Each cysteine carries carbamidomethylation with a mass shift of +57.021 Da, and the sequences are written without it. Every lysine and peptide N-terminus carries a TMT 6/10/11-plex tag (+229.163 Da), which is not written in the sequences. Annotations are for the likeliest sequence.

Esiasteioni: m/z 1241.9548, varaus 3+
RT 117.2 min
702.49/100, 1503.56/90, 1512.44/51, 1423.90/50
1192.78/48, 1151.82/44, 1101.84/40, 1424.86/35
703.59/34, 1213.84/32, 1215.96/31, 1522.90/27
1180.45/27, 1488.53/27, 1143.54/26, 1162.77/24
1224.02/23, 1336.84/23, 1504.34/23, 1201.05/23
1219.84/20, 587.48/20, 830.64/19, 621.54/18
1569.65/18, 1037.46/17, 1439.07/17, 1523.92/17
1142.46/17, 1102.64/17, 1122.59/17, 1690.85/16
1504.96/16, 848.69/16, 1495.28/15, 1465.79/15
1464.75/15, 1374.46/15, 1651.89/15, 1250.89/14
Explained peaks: 587.48 b3, 621.54 y4, 702.49 b4, 703.59 b4 M+1, 830.64 b5 or y6-H2O, 848.69 y6, 1037.46 b15++, 1101.84 b16++, 1122.59 b7, 1162.77 y9, 1336.84 y11, 1374.46 b22++, 1423.90 y12, 1424.86 y12 M+1, 1439.07 b23++ or y24-H2O++, 1464.75 b10, 1465.79 b10 M+1, 1488.53 b24++, 1504.96 y13-H2O, 1522.90 y13, 1523.92 y13 M+1, 1569.65 y26++, 1651.89 y14
Peptide: DIEN(deam)QYETQITQIEHEVSSSGQEVQSSAK
Confidence: 0.90
Other possibilities: DIENQ(deam)YETQITQIEHEVSSSGQEVQSSAK [0.10]
These differ only in where the modification sits.
Formula: C151[13C]8H253N39[15N]2O61
Calculated mass: 3722.8165 Da
Precursor error: +7.0 ppm
Matched intensity: 53%
Bonds covered: 13 of 28
From protein: Keratin, type I cytoskeletal 9 (KRT9, P35527)
Species: Homo sapiens
Observed mass: 3722.843 Da
Order not shown by the fragments: D1-E3, Q5-E7, T8-I10, T11-H15, G21-Q22, S26-K29

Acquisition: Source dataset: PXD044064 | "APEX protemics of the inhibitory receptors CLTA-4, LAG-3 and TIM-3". The sample comes from Mus musculus. CL4 CTL expressing APEX2-receptor-GFP labelled with biotin-phenol/H2O2 for 30 s, quenched, lysed, streptavidin bead enrichment, tryptic digestion, TMT 6-plex labelling, LC-MS/MS on Orbitrap Fusion; seaMass quantification. Conditions of this sample: strain: CL4 TCR transgenic BALB/c; material: CD8+ cytotoxic T cells; medium: IL-2 medium; extract: streptavidin pull-down of APEX2 biotinylated proteins. Protein cleavage by trypsin. How were the spectra acquired? On Orbitrap Fusion, using CID. Fragment masses are of low resolution, good to about 0.5 m/z.